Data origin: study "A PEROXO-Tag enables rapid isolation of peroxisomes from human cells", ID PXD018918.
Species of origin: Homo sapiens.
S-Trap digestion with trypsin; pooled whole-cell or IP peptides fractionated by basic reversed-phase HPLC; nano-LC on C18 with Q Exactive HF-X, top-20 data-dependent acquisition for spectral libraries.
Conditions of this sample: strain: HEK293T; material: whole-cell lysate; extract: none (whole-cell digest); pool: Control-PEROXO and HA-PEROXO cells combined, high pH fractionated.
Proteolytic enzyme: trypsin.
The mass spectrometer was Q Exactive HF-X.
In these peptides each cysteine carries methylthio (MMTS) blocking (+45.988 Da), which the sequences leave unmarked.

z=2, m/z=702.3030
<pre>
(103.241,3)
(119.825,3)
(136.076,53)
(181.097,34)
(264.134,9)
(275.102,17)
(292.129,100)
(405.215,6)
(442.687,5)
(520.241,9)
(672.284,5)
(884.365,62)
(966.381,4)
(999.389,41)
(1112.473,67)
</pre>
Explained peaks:
| m/z | ion |
|---|---|
| 136.08 | immonium Y |
| 264.13 | a2 |
| 275.10 | b2-NH3 |
| 292.13 | b2 |
| 405.22 | b3 |
| 442.69 | y8(2+) |
| 520.24 | b4 |
| 672.28 | y6 |
| 884.37 | y8 |
| 999.39 | y9 |
| 1112.47 | y10 |
Proposed sequence: YQIDPDACFSAK
Reliability: 90%
Modifications: only the fixed ones
Elemental formula: C61H90N14O20S2
Precursor error: +1.2 ppm
Share of listed intensity explained: 90%
Bond coverage: 4 of 11
Source protein: Non-selective voltage-gated ion channel VDAC1 (VDAC1, P21796)
Residues: 225-236
Protein's organism: Homo sapiens
Precursor neutral mass: 1402.591 Da
Order not shown by the fragments: Y1-Q2, P5-D6, A7-K12